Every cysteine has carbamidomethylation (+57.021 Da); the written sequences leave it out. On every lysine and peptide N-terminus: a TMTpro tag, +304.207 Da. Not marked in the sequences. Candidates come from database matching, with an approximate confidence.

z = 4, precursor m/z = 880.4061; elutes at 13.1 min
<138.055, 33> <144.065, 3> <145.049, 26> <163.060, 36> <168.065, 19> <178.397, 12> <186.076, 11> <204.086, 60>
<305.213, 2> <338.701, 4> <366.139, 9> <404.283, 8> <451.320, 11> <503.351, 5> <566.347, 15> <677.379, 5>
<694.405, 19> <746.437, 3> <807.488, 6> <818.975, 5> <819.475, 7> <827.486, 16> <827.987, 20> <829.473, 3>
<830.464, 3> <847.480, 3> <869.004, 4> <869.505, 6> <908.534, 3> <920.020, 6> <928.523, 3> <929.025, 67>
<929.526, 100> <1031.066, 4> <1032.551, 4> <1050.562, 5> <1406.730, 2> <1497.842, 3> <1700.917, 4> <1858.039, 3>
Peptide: VVN(HexNAc2Hex9)ETIQDK
Match confidence: probable, 90%
Other candidates: none found
Modified residues: an N-glycan of composition HexNAc2Hex9 on N3; Formula: C130[13C]14H242N16[15N]4O78; Theoretical neutral mass: 3517.5936 Da; Error: +0.5 ppm; Explained intensity: 77%; Protein match: Protein YGP1 (YGP1, P38616); Stretches of unproven order: N3-E4
Peak assignments:
451.320  y1
566.347  y2
694.405  y3
807.488  y4
908.534  y5
404.283  b1
503.351  b2
746.437  b4
847.480  b5
677.379  y3-NH3
338.701  y3-H2O^2+
829.473  b5-H2O
830.464  b5-NH3
138.055  ox HexNAc fragment
144.065  ox HexNAc fragment
168.065  ox HexNAc-2H2O
186.076  ox HexNAc-H2O
204.086  ox HexNAc
366.139  ox HexHexNAc
827.486  Y0^2+
929.025  Y1^2+
305.213  tag ion
827.987  Y0^2+ M+1
929.526  Y1^2+ M+1

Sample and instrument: The sample is from Saccharomyces cerevisiae. The sample: strain: W303; material: cells; genotype: wild type; medium: YEPD (yeast extract, peptone, glucose); method: TMT isobaric labelling. The enzyme used for digestion was trypsin. Ions fragmented via HCD.